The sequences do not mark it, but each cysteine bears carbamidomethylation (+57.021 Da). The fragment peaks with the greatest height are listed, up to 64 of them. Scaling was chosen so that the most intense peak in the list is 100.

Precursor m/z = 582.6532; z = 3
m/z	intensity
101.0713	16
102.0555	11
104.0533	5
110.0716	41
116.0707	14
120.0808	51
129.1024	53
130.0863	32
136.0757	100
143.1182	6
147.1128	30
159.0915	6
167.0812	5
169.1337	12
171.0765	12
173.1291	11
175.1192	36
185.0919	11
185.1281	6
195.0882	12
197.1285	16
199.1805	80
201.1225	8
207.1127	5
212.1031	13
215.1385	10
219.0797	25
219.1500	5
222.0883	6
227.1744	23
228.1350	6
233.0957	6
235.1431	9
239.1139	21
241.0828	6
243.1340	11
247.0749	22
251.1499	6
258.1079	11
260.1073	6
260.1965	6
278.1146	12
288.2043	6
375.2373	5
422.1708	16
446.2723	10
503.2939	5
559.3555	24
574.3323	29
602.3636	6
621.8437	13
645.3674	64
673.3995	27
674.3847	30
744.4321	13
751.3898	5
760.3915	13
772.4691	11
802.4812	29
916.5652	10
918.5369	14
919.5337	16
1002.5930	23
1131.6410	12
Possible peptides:
#1 LLEMQESIKDLSAIR, probability 0.99
PTMs: none
Chemical formula: C75H132N20O25S
Source protein: Centrosomal protein of 128 kDa (CEP128, Q6ZU80)
Location: 630-644
Neutral mass: 1744.938 Da
Peak assignments:
101.0713,immonium Q
102.0555,immonium E
104.0533,immonium M
175.1192,y1
199.1805,a2
227.1744,b2
288.2043,y2
446.2723,y4
559.3555,y5
621.8437,y11-NH3(2+)
674.3847,y6
751.3898,y13-H2O(2+)
760.3915,y13(2+)
802.4812,y7
1002.5930,y9
1131.6410,y10

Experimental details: This sample is of Homo sapiens origin. Sample details: material: purified centrosomes; extract: centrosome fraction; method: nanoLC-MS/MS, Q Exactive. Digestion: trypsin. Fragmentation by HCD.